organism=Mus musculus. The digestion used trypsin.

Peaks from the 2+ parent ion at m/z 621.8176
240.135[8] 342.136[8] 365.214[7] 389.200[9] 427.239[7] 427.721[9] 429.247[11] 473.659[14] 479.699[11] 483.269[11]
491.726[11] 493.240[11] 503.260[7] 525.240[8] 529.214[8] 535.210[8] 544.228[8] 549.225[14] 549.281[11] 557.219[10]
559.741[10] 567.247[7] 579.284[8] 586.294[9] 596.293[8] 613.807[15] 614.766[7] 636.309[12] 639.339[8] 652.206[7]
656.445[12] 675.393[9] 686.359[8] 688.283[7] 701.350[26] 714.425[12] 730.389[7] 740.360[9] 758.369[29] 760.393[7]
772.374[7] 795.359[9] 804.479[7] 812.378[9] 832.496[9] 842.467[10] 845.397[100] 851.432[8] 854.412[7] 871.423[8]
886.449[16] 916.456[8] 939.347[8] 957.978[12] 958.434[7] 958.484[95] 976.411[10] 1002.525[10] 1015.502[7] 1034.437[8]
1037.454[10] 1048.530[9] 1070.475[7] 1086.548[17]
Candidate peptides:
#1 [+57.0215]-VQLSGPQEAEK (highly likely)
Mods: carbamidomethylation on the N-terminus; Formula: C52H87N15O20; Calculated monoisotopic mass: 1241.6252 Da; Precursor error: -3.6 ppm; Share of listed intensity explained: 36%; Backbone bonds with an ion: 6 of 10; From protein: COP9 signalosome complex subunit 3 (Cops3, O88543); Residues: 326-336; Taxon: Mus musculus; Measured neutral mass: 1241.621 Da
Peak identities:
586.294 → y5-H2O+
639.339 → b6+
701.350 → y6+
740.360 → y7-H2O+
758.369 → y7+
845.397 → y8+
958.484 → y9+
1086.548 → y10+